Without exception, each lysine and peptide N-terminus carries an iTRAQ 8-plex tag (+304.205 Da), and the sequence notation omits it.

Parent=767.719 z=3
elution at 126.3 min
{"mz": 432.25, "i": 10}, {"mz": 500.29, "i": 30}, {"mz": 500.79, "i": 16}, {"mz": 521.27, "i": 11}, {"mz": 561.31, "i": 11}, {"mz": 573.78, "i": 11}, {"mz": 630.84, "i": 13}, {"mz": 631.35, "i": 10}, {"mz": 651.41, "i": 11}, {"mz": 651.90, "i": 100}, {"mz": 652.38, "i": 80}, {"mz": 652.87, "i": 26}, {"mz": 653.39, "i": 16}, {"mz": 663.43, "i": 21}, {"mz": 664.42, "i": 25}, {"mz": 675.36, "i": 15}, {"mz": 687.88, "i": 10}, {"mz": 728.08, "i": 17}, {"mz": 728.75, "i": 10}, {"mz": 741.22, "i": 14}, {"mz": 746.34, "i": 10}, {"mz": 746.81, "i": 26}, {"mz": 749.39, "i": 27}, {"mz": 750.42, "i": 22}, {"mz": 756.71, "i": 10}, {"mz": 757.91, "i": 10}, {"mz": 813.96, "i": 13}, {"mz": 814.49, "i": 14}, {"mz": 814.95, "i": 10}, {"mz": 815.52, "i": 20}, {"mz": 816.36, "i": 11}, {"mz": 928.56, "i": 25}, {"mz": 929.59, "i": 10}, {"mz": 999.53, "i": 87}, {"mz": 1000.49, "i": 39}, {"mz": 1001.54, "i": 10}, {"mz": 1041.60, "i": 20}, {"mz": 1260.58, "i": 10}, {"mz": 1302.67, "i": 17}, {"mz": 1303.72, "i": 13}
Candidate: AFYEILNM[+15.9949]PNLNEEQR
Chance of being right: 0.99
PTMs: oxidation on M8; Elemental formula: C94[13C]7H157N26[15N]O32S; Intensity explained: 53%; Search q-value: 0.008; Source protein: Immunoglobulin G-binding protein A (spa, P38507); Taxon: Staphylococcus aureus; Neutral mass: 2300.135 Da; Order not shown by the fragments: A1-E4, P9-L11, E14-R16
Assigned peaks: y3 432.25, y8^2+ 500.29, y4 561.31, y9^2+ 573.78, y10^2+ 630.84, b8^2+ 651.90, y5 675.36, b11^2+ 813.96, b4 815.52, b4 iso1 816.36, b5 928.56, b5 iso1 929.59, y8 999.53, y8 iso1 1000.49, b6 1041.60, y10 1260.58, b8 1302.67, b8 iso1 1303.72

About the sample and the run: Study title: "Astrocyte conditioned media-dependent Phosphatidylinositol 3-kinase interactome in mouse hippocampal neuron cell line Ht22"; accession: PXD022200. The sample was prepared from Mus musculus. Conditions of this sample: strain: Ht22; material: cells; extract: PI3K p85 immunoprecipitate; mixed channels: astrocyte conditioned media x3, cell-free media x3, blocking-peptide negative control. Digest: trypsin. Fragmentation was carried out by CID, with Orbitrap Fusion as the instrument. MS2 resolution: low (0.5 m/z tolerance).